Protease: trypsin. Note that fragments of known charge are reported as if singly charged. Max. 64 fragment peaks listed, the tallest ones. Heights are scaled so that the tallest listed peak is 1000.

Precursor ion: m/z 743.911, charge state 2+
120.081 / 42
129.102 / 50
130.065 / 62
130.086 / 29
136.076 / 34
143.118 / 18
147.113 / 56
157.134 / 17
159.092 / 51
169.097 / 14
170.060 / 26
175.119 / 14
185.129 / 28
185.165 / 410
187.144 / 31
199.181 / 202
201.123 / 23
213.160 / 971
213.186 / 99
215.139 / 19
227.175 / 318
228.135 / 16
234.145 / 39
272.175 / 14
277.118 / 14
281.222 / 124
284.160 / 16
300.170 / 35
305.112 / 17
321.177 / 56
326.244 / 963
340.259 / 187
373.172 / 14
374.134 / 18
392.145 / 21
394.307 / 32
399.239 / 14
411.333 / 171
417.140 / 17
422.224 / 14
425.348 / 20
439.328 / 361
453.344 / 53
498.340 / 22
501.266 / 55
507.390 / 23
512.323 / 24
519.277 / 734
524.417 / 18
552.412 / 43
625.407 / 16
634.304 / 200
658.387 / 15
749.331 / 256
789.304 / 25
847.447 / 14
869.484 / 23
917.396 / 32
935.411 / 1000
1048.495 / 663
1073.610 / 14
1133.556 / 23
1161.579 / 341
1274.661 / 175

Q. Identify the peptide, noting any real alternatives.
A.
* VLLLIWDDPTSSK, very strong, 99%

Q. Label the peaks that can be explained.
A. y1-18 at 129.102, y1-17 at 130.086, y1 at 147.113, imm W at 159.092, a2 at 185.165, internal LL-28 at 199.181, b2 at 213.160, internal LL at 227.175, y2 at 234.145, internal IW-28 at 272.175, internal IW at 300.170, y3 at 321.177, b3 at 326.244, internal LLL at 340.259, internal PTSS at 373.172, a4 at 411.333, internal WDD at 417.140, y4 at 422.224, b4 at 439.328, internal LLLI at 453.344, y5-18 at 501.266, y5 at 519.277, a5 at 524.417, b5 at 552.412, y6 at 634.304, y7 at 749.331, y8-18 at 917.396, y8 at 935.411, y9 at 1048.495, y10 at 1161.579, y11 at 1274.661

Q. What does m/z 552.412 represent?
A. m/z 552.412 = b5; the first 5 residues (VLLLI), charge 1+.

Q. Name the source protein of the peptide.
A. Phospholipase D (LOC104217796, A0A1U7VED3, Nicotiana sylvestris), residues 298 to 310 (not unique: other genes encoding it, 4).

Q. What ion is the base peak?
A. m/z 935.411 is identified as y8, representing the last 8 residues (WDDPTSSK), charge 1+.

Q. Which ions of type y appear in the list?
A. y1, y2, y3, y4, y5, y6, y7, y8, y9, y10 and y11.